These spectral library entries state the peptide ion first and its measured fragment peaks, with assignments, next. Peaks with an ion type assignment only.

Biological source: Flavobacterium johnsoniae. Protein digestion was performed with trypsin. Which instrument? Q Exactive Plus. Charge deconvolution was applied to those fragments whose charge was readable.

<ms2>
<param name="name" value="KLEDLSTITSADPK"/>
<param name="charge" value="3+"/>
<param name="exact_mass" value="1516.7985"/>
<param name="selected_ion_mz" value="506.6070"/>
<m_z>129.102 130.086 147.113 226.155 244.166 486.255 517.259 599.335 618.309 668.359 731.391 769.410 787.420</m_z>
<intensity>40 12 17 12 100 9 19 7 61 3 3 23 27</intensity>
<ann>"y1-18" "y1-17" "y1" "y2-18" "y2" "b4" "y5" "b5" "y6" "b6-18" "y7" "b7-18" "b7"</ann>
</ms2>
Reliability: 0.98